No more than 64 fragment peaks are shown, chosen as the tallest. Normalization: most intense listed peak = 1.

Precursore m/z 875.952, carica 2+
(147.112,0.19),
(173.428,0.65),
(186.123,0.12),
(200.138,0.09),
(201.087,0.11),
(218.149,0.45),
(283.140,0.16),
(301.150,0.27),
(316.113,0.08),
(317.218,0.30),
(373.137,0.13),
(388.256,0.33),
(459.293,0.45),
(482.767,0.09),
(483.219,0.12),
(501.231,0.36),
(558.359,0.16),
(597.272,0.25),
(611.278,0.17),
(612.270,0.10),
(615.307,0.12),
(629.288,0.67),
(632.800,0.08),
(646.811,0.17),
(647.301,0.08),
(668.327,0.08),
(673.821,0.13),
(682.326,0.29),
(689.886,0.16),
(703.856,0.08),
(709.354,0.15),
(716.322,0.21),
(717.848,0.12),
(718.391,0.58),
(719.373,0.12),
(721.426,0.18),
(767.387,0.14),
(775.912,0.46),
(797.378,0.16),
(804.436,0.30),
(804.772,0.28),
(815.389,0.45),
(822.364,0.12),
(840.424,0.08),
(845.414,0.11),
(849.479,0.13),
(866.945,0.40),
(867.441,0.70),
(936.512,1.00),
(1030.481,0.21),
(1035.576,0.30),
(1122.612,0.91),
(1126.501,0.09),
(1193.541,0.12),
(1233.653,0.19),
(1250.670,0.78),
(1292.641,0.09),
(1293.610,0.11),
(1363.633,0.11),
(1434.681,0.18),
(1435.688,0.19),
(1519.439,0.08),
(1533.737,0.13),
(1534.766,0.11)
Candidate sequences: {"AEDGKQSVSQYVAAVAK": "very high"}
Modified residues: none
Intensity explained: 82%
Cleavages seen: 16 of 16
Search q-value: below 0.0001
From protein: Elongation factor Ts (tsf, A0A3E2VHR4)
Residues: 258-274
Species: Enterocloster citroniae
Residues the ladder does not order: none
Assignments: 147.11 -> y(1) +K, 218.15 -> y(2) +A, 317.22 -> y(3) +V, 388.26 -> y(4) +A, 459.29 -> y(5) +A, 558.36 -> y(6) +V, 721.43 -> y(7) +Y, 849.48 -> y(8) +Q, 936.51 -> y(9) +S, 1035.58 -> y(10) +V, 1122.61 -> y(11) +S, 1250.67 -> y(12) +Q, 689.89 -> y(13)++ +K, 718.39 -> y(14)++ +G, 775.91 -> y(15)++ +D, 840.42 -> y(16)++ +E, 201.09 -> b(2) +AE, 316.11 -> b(3) +D, 373.14 -> b(4) +G, 501.23 -> b(5) +K, 629.29 -> b(6) +Q, 716.32 -> b(7) +S, 815.39 -> b(8) +V, 1030.48 -> b(10) +SQ, 1193.54 -> b(11) +Y, 597.27 -> b(11)++, 646.81 -> b(12)++ +V, 1363.63 -> b(13) +A, 682.33 -> b(13)++, 1434.68 -> b(14) +A, 717.85 -> b(14)++, 1533.74 -> b(15) +V, 767.39 -> b(15)++, 200.14 -> y(2)-H2O, 1233.65 -> y(12)-NH3, 483.22 -> b(5)-H2O, 611.28 -> b(6)-H2O, 612.27 -> b(6)-NH3, 797.38 -> b(8)-H2O, 673.82 -> b(13)-NH3++, 866.95 -> precursor-H2O++, 867.44 -> precursor-NH3++, 186.12 -> int GK, 301.15 -> int DGK, 1435.69 -> b(14) M+1

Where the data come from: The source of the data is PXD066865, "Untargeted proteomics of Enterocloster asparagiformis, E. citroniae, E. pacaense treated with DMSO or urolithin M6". Conditions of this sample: material: cell lysate; treatment: vehicle (DMSO); time: 4 h. Enzyme used for proteolysis: trypsin. MS/MS acquired on Orbitrap Fusion.